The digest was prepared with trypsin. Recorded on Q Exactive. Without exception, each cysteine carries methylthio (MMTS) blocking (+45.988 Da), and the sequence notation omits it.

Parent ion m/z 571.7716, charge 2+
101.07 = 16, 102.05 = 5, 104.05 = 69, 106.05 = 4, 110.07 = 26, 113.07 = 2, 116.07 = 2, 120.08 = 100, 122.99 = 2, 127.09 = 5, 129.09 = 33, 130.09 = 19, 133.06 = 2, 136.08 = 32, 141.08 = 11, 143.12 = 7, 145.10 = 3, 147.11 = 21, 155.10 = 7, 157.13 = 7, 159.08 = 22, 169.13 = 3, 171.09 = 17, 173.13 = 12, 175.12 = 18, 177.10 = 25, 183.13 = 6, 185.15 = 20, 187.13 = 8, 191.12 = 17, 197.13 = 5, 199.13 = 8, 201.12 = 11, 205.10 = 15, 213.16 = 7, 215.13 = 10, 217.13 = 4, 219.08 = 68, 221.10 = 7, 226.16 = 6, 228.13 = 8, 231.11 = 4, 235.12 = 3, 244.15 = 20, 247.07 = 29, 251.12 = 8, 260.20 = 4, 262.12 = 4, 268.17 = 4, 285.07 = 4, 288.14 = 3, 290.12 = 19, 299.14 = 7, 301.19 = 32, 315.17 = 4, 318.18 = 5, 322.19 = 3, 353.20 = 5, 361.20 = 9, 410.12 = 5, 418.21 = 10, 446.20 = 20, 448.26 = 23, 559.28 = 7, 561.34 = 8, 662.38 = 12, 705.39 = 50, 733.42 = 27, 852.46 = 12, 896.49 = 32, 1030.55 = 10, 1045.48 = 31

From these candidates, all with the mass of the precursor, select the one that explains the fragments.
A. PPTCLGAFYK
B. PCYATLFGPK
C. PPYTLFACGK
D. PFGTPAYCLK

Candidate B.

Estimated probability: 99%
Annotation:
mz,ion
120.08,immonium F
130.09,y1-NH3
136.08,immonium Y
147.11,y1
226.16,y2-H2O
301.19,y3
318.18,int(LFG)
410.12,b3
448.26,y4
561.34,y5
662.38,y6
733.42,y7
896.49,y8
1045.48,y9